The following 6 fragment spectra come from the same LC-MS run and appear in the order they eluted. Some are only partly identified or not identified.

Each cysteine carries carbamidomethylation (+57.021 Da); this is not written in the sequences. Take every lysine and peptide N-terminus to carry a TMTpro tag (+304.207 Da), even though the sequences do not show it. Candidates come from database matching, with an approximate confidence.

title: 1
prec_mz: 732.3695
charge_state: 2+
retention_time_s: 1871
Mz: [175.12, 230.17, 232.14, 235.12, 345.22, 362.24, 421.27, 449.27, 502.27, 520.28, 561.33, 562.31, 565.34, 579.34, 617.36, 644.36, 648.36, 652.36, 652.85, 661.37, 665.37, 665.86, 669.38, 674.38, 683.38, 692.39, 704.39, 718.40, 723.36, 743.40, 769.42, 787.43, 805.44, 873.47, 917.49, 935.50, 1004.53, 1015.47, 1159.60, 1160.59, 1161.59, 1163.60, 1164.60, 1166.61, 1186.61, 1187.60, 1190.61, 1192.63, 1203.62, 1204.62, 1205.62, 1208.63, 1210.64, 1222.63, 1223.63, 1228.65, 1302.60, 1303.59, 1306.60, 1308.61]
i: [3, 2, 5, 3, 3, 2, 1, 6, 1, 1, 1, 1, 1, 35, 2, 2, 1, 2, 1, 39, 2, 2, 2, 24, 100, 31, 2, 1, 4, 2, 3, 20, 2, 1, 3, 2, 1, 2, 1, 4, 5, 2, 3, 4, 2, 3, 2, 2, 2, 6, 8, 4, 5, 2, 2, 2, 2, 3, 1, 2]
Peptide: GSPATS(+79.97)PHLGR
Assignment confidence: firm, 99%
Could also be: none found
Matched peaks:
- 683.38: parent-98^2+
- 579.34: y(5)
- 787.43: b(6)-98
- 449.27: b(2)
- 232.14: y(2)
- 723.36: parent-18^2+
- 175.12: y(1)
- 917.49: y(9)-98
- 235.12: int. PH
- 345.22: y(3)
- 362.24: b(1)
- 617.36: b(4)
- 1015.47: y(9)
- 718.40: b(5)
- 421.27: a(2)
- 562.31: y(5)-17
- 648.36: y(6)-98
- 1004.53: y(10)-98

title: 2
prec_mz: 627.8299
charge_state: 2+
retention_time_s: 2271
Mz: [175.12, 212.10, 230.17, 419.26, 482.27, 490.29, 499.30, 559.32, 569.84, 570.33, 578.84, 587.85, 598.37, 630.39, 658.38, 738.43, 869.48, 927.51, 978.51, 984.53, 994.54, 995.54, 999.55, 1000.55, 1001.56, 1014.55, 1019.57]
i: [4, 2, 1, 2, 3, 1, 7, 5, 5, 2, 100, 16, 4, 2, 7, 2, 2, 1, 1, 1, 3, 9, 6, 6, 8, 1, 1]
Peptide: NAS(+79.97)VPNLR
Assignment confidence: firm, 99%
Could also be: none found
Matched peaks:
- 578.84: parent-98^2+
- 658.38: b(4)-98
- 499.30: y(4)
- 559.32: b(3)-98
- 175.12: y(1)
- 598.37: y(5)
- 482.27: y(4)-17
- 738.43: y(7)-98
- 869.48: b(6)-98
- 212.10: int. PN
- 419.26: b(1)
- 490.29: b(2)

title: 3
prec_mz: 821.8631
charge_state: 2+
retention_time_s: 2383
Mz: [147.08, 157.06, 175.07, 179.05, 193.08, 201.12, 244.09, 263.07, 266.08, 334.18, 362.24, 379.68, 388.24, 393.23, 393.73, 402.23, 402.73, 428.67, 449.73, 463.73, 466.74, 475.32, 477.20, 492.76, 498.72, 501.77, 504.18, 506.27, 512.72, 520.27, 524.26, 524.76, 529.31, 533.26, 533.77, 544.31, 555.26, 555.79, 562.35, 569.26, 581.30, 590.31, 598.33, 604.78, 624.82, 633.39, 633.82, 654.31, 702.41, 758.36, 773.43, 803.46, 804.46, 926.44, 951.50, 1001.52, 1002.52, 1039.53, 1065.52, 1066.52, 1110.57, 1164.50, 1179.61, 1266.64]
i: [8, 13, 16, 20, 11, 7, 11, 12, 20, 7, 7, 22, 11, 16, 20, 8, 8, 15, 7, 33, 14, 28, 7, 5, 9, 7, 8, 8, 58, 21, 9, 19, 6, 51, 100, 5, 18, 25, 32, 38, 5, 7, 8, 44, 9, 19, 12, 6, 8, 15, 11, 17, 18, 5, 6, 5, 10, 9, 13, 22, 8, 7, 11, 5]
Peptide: GLSAS(+79.97)TM(+15.99)DLSSSS
Assignment confidence: fair, 70%
Could also be: GLSAST(+79.97)M(+15.99)DLSSSS (speculative, 20%)
Matched peaks for the first candidate:
- 562.35: b(3)
- 475.32: b(2)
- 633.39: b(4)
- 804.46: b(6)-98 iso1
- 803.46: b(6)-98
- 175.07: y(2)-18
- 1065.52: b(8)-98
- 193.08: y(2)
- 702.41: b(5)-98
- 362.24: b(1)

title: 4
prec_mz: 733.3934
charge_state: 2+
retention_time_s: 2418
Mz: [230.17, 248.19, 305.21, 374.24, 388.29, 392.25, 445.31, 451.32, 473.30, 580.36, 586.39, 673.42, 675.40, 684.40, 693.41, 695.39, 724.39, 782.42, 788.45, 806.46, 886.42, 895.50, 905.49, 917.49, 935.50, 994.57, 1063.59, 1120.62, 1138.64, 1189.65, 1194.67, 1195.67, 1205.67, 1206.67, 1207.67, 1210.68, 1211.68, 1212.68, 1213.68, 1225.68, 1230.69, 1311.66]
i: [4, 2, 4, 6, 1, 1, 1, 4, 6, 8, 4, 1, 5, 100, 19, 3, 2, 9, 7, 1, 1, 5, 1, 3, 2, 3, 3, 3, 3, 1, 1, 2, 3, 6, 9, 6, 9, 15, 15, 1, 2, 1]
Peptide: S(+79.97)VISDEK
Assignment confidence: firm, 99%
Could also be: none found
Matched peaks:
- 684.40: parent-98^2+
- 782.42: y(4)
- 580.36: y(2)
- 788.45: b(5)-98
- 473.30: b(2)-98
- 895.50: y(5)
- 451.32: y(1)
- 586.39: b(3)-98
- 305.21: tag ion
- 994.57: y(6)
- 917.49: b(6)-98
- 695.39: y(3)
- 724.39: parent-18^2+
- 886.42: b(5)
- 673.42: b(4)-98

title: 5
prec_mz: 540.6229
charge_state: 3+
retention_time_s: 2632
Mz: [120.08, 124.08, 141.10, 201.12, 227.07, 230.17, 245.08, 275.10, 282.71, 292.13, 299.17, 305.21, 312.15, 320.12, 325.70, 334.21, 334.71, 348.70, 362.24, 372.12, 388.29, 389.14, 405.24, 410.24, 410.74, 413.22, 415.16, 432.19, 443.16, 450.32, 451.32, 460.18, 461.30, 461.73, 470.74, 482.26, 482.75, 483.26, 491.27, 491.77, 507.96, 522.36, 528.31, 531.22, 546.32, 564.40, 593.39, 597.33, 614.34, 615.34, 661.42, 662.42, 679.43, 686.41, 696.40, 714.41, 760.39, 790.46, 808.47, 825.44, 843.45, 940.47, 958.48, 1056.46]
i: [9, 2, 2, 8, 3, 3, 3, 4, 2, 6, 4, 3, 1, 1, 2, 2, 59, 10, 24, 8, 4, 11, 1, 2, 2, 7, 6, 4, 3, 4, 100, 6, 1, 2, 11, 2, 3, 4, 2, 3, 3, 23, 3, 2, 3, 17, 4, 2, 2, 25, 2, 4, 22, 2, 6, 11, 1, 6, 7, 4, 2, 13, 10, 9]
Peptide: GPSS(+79.97)VEDIK
Assignment confidence: good, 95%
Could also be: GPS(+79.97)SVEDIK (speculative, 5%)
Matched peaks for the first candidate:
- 451.32: y(1)
- 615.34: b(4)-98
- 362.24: b(1)
- 679.43: y(3)
- 564.40: y(2)
- 714.41: b(5)-98
- 958.48: b(7)-98
- 1056.46: b(7)
- 808.47: y(4)
- 790.46: y(4)-18
- 546.32: b(3)
- 305.21: tag ion
- 528.31: b(3)-18
- 245.08: int. ED
- 227.07: int. ED-18
- 507.96: parent-98^3+
- 282.71: y(2)^2+
- 843.45: b(6)-98
- 661.42: y(3)-18

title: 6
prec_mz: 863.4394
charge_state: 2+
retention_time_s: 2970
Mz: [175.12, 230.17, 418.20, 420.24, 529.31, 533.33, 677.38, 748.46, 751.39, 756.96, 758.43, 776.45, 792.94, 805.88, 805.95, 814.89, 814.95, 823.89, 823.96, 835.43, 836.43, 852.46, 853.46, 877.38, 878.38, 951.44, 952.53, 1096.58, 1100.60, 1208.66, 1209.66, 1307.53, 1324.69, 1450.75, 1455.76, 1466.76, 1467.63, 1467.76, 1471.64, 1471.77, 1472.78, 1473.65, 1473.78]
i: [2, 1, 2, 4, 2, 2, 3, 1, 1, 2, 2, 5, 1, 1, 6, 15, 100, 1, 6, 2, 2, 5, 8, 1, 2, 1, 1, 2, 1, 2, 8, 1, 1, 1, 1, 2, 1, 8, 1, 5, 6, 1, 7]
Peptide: DLGSVPPELTAS(+79.97)R
Assignment confidence: tentative, 50%
Could also be: DLGSVPPELT(+79.97)ASR (tentative, 40%)
Matched peaks for the first candidate:
- 776.45: b(5)
- 852.46: y(8)-98
- 420.24: b(1)
- 677.38: b(4)
- 175.12: y(1)
- 529.31: y(5)-98
- 1208.66: y(12)-98
- 533.33: b(2)
- 758.43: b(5)-18
- 748.46: a(5)

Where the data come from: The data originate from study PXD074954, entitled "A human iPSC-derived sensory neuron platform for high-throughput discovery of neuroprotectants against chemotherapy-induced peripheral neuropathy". Sampled organism(s): Homo sapiens. Sample details: run type: fraction series; extract: Fe-NTA phosphopeptide enrichment; fraction: 23. The peptides come from proteins digested with trypsin. Setup: Orbitrap Ascend, HCD.